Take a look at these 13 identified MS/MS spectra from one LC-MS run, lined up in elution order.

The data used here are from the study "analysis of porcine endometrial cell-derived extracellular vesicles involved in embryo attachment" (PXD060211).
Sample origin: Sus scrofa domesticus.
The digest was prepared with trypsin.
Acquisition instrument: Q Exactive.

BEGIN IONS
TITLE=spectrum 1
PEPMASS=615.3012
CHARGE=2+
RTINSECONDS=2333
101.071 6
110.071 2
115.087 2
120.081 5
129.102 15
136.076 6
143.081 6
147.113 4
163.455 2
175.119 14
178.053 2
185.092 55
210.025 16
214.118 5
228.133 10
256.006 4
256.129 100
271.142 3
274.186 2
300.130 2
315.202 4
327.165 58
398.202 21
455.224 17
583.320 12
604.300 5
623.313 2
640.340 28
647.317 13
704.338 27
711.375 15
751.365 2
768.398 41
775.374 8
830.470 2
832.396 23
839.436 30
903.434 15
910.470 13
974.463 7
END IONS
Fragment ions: 175.119 [y1 +R], 274.186 [y2 +V], 647.317 [y5 +PEM(ox)], 704.338 [y6 +G], 775.374 [y7 +A], 832.396 [y8 +G], 903.434 [y9 +A], 974.463 [y10 +A], 185.092 [b2 +(ac)-AA], 256.129 [b3 +A], 327.165 [b4 +A], 398.202 [b5 +A], 455.224 [b6 +G], 583.320 [y5-CH4SO], 640.340 [y6-CH4SO], 711.375 [y7-CH4SO], 768.398 [y8-CH4SO], 839.436 [y9-CH4SO], 910.470 [y10-CH4SO], 228.133 [a3], 115.087 [int AA-CO], 143.081 [int AA], 214.118 [int AAA]
Rank 1: (ac)-AAAAAGAGPEM(ox)VR (prob. 0.99)

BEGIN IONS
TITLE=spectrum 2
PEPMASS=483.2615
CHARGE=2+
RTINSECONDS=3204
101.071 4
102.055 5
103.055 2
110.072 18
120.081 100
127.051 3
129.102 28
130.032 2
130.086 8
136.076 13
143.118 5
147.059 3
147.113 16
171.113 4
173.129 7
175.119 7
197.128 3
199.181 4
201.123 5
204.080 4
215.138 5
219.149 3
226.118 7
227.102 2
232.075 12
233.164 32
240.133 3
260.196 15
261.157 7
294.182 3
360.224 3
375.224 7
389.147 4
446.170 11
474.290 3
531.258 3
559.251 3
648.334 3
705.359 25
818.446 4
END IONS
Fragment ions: 147.113 [y1 +K], 260.196 [y2 +I], 375.224 [y3 +D], 474.290 [y4 +V], 648.334 [y5 +C[+71.0371]], 705.359 [y6 +G], 818.446 [y7 +L], 261.157 [b2 +FL], 129.102 [y1-H2O], 130.086 [y1-NH3], 233.164 [a2], 143.118 [int LG-CO], 171.113 [int LG], 204.080 [int GC[+71.0371]-CO], 232.075 [int GC[+71.0371]], 389.147 [int C[+71.0371]VD], 446.170 [int GC[+71.0371]VD], 120.081 [immonium F]
Rank 1: FLGC[+71.0371]VDIK (prob. 0.90)

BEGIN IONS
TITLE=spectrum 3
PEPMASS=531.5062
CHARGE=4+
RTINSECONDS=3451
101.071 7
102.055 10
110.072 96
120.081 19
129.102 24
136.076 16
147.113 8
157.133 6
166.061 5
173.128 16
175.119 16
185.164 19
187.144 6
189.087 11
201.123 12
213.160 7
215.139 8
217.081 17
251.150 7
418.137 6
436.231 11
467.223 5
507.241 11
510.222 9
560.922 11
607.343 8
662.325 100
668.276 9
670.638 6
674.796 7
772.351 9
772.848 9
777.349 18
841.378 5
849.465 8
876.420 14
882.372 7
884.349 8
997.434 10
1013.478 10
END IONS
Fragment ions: 175.119 [y1 +R], 436.231 [y3 +NF], 662.325 [y5 +PE], 777.349 [y6 +D], 876.420 [y7 +V], 1013.478 [y8 +H], 507.241 [y8 2+], 772.351 [y12 2+], 560.922 [y13 3+ +H], 670.638 [y16 3+ +SEL], 201.123 [b2 +LS], 997.434 [b8], 173.128 [a2], 189.087 [int SE-CO], 217.081 [int SE], 251.150 [int LH], 418.137 [int C[+71.0371]DQ], 467.223 [int SELH], 101.071 [immonium Q], 102.055 [immonium E], 110.072 [immonium H], 120.081 [immonium F], 772.848 [y12 2+ iso1]
Rank 1: LSELHC[+71.0371]DQLHVDPENFR (prob. 0.90)

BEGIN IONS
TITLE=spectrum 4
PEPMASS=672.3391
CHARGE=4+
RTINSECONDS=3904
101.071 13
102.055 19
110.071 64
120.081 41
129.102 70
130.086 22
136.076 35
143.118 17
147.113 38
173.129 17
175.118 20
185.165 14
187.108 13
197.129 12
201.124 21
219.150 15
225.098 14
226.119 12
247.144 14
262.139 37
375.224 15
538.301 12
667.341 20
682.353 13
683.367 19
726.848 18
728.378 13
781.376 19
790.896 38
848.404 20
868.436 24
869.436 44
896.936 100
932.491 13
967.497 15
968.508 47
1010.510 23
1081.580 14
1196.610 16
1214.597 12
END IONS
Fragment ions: 175.118 [y1 +R], 726.848 [y11 2+], 790.896 [y12 2+ +K], 848.404 [y13 2+ +D], 896.936 [y14 2+ +P], 1010.510 [y16 2+ +NL], 225.098 [b2 +HS], 538.301 [b5 +TVL], 667.341 [b6 +E], 781.376 [b7 +N], 101.071 [immonium Q], 102.055 [immonium E], 110.071 [immonium H], 136.076 [immonium Y]
Rank 1: HSTVLENLPDKADRDQYELLC[+71.0371]R (prob. 0.90)

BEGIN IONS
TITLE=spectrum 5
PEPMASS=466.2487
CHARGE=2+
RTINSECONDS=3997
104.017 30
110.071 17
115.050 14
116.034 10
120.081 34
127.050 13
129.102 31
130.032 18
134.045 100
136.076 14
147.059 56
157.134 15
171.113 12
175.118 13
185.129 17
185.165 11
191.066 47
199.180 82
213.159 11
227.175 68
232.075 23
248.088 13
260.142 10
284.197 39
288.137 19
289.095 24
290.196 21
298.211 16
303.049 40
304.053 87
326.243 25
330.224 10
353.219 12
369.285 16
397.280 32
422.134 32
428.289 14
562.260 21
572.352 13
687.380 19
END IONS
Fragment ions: 134.045 [y1 +D], 191.066 [y2 +G], 248.088 [y3 +G], 422.134 [y4 +C[+71.0371]], 227.175 [b2 +IL], 326.243 [b3 +V], 397.280 [b4 +A], 116.034 [y1-H2O], 199.180 [a2], 369.285 [a4], 284.197 [int LVA], 289.095 [int C[+71.0371]GG]
Rank 1: ILVALC[+71.0371]GGD (prob. 0.90)
Species: Sus scrofa

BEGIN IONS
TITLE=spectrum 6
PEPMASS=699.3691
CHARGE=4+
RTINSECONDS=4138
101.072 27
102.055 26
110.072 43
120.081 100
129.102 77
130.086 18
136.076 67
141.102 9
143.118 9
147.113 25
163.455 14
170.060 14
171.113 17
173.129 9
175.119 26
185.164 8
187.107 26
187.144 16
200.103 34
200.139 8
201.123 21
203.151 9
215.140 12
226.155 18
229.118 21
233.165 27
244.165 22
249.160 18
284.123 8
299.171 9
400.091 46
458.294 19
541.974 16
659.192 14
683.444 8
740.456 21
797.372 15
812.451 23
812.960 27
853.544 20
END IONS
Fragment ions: 147.113 [y1 +K], 458.294 [y4 +PTL], 683.444 [y6 +PK], 740.456 [y7 +G], 853.544 [y8 +L], 812.451 [y15 2+], 541.974 [y15 3+], 200.103 [b2 +AQ], 299.171 [b3 +V], 129.102 [y1-H2O], 130.086 [y1-NH3], 284.123 [int PAD], 101.072 [immonium Q], 102.055 [immonium E], 812.960 [y15 2+ iso1]
Rank 1: AQVEIVTDGEEPADM(ox)IQVLGPKPTLK (prob. 0.90)

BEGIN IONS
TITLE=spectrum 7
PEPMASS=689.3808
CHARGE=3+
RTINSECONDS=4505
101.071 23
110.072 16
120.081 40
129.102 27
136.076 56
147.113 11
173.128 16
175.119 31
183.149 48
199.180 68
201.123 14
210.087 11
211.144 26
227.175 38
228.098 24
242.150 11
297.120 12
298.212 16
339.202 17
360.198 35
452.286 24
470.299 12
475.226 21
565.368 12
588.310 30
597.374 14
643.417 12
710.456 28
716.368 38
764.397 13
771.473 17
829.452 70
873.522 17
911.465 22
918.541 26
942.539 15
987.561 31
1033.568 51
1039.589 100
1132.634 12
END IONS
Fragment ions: 147.113 [y1 +K], 764.397 [y7], 911.465 [y8 +F], 597.374 [b5], 710.456 [b6 +L], 873.522 [b7 +Y], 987.561 [b8 +N], 129.102 [y1-H2O], 201.123 [y2-NH3], 120.081 [b2-NH3 2+], 136.076 [immonium Y]
Rank 1: VRVELLYNPAFC[+71.0371]SLATAK (prob. 0.90)
Looks chimeric with: IIAATIENAQPILQIDNAR (3+), giving 175.119 [y1], 227.175 [b2], 298.212 [b3], 360.198 [y3], 470.299 [b5], 475.226 [y4], 588.310 [y5], 716.368 [y6], 829.452 [y7], 942.539 [y8], 1039.589 [y9]

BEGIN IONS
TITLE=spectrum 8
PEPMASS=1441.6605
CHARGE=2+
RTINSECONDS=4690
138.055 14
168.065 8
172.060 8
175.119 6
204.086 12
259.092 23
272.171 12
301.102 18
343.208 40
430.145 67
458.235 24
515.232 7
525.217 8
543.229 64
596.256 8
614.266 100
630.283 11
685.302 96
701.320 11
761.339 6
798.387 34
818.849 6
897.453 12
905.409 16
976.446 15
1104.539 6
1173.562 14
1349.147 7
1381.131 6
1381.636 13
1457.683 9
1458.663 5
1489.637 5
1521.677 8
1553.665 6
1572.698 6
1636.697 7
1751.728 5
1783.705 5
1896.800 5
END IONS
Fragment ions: 175.119 [y1 +R], 272.171 [y2 +P], 343.208 [y3 +A], 458.235 [y4 +D], 630.283 [y6 +GD], 701.320 [y7 +A], 905.409 [y9 +GF], 976.446 [y10 +A], 1104.539 [y11 +K]
Rank 1: [+42.0106]-MC[+71.0371]ETTALVC[+71.0371]DNGSGLVKAGFAGDDAPR (prob. 0.90)
Species: Sus scrofa

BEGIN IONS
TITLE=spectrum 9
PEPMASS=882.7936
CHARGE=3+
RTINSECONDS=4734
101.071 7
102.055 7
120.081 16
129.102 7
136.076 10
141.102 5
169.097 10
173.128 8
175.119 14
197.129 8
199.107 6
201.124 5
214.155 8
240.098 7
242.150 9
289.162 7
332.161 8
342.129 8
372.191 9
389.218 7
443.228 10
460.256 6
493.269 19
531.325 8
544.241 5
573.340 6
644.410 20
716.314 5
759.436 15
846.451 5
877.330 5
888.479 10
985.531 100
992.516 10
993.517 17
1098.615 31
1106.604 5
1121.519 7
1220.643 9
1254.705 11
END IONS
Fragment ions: 175.119 [y1 +R], 531.325 [y5], 644.410 [y6 +L], 759.436 [y7 +D], 888.479 [y8 +E], 985.531 [y9 +P], 493.269 [y9 2+], 1098.615 [y10 +L], 1254.705 [y12 +GV], 242.150 [b2 +QL], 389.218 [b3 +F], 460.256 [b4 +A], 573.340 [b5 +L], 372.191 [b3-NH3], 443.228 [b4-NH3], 101.071 [a1], 214.155 [a2], 173.128 [int LS-CO], 201.124 [int LS], 342.129 [int PED], 102.055 [immonium E], 120.081 [immonium F]
Rank 1: QLFALSC[+71.0371]TAEEQGVLPEDLSGVIR (prob. 0.90)

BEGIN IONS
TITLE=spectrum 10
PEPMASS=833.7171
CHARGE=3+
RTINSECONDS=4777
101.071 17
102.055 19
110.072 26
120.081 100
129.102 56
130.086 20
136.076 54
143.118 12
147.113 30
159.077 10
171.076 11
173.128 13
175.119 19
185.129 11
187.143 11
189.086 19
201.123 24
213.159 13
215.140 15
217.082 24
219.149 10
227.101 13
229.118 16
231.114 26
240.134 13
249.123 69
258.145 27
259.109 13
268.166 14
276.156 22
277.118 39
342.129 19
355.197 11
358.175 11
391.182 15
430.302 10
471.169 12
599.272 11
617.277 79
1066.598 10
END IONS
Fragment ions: 147.113 [y1 +K], 276.156 [y2 +E], 391.182 [y3 +D], 617.277 [y5 +PE], 277.118 [b2 +EF], 129.102 [y1-H2O], 130.086 [y1-NH3], 258.145 [y2-H2O], 599.272 [y5-H2O], 259.109 [b2-H2O], 358.175 [b3-H2O], 102.055 [a1], 249.123 [a2], 159.077 [int GT], 187.143 [int TL-CO], 201.123 [int VE-CO], 215.140 [int TL], 227.101 [int PE], 229.118 [int VE], 342.129 [int PED], 110.072 [immonium H], 120.081 [immonium F]
Rank 1: EFVEGTFTFHADLC[+71.0371]TLPEDEK (prob. 0.90)

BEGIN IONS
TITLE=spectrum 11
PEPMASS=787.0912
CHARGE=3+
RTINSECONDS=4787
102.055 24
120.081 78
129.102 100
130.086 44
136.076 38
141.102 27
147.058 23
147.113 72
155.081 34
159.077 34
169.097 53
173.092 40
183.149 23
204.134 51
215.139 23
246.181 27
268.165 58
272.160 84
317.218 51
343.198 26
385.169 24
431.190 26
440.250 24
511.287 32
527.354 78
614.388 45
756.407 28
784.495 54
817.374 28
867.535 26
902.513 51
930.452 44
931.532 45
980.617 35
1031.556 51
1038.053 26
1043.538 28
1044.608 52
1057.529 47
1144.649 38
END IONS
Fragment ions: 147.113 [y1 +K], 246.181 [y2 +V], 902.513 [y7], 1031.556 [y8 +E], 1144.649 [y9 +L], 173.092 [b2 +AT], 129.102 [y1-H2O], 130.086 [y1-NH3], 155.081 [b2-H2O], 268.165 [b3-H2O], 431.190 [int PAFD], 102.055 [immonium E], 120.081 [immonium F]
Rank 1: ATLPAFDKEELLEC[+71.0371]IQQLVK (prob. 0.90)
Looks chimeric with: SALASVIM(ox)GLSPILGK (2+), giving 159.077 [b2], 204.134 [y2], 272.160 [b3], 317.218 [y3], 343.198 [b4], 527.354 [y5], 614.388 [y6], 784.495 [y8], 931.532 [y9], 1044.608 [y10]

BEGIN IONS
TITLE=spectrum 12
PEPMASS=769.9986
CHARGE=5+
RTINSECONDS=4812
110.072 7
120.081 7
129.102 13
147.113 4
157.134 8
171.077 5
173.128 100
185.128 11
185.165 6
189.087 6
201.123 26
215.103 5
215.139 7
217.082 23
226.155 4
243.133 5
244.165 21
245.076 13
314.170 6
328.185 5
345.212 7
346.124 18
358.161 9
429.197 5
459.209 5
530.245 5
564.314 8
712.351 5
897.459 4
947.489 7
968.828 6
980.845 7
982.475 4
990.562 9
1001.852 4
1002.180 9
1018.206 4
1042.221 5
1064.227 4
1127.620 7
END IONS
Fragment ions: 147.113 [y1 +K], 244.165 [y2 +P], 345.212 [y3 +T], 990.562 [y9], 1127.620 [y10 +H], 564.314 [y10 2+], 982.475 [y17 2+], 897.459 [y23 3+], 968.828 [y25 3+ +DV], 1001.852 [y26 3+ +V], 201.123 [b2 +SL], 129.102 [y1-H2O], 226.155 [y2-H2O], 328.185 [y3-NH3], 712.351 [b7-H2O], 173.128 [a2], 157.134 [int LA-CO], 185.128 [int LA], 189.087 [int TD-CO], 215.103 [int VD], 215.139 [int LT], 217.082 [int TD], 243.133 [int EL], 245.076 [int DE], 314.170 [int ELA], 346.124 [int TDE], 358.161 [int DEL], 429.197 [int DELA], 459.209 [int LTDE], 110.072 [immonium H], 120.081 [immonium F], 1002.180 [y26 3+ iso1]
Rank 1: SLTDELALVDVLEDKLKGEM(ox)M(ox)DLQHGSLFLQTPK (prob. 0.90)

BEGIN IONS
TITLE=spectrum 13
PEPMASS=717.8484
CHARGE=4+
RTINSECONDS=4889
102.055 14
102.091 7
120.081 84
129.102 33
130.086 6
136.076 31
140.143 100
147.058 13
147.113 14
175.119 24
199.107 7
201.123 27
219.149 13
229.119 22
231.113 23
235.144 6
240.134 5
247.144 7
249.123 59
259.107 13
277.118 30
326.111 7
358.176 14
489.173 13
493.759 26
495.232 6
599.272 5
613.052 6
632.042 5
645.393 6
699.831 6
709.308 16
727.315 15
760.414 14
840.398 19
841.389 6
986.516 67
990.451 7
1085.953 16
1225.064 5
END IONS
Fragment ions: 147.113 [y1 +K], 645.393 [y5], 760.414 [y6 +D], 986.516 [y8 +PE], 493.759 [y8 2+], 277.118 [b2 +EF], 129.102 [y1-H2O], 130.086 [y1-NH3], 259.107 [b2-H2O], 358.176 [b3-H2O], 102.055 [a1], 249.123 [a2], 201.123 [int VE-CO], 219.149 [int FV-CO], 229.119 [int VE], 247.144 [int FV], 120.081 [immonium F]
Rank 1: EFVEGTFTFHADLC[+71.0371]TLPEDEKQIK (prob. 0.90)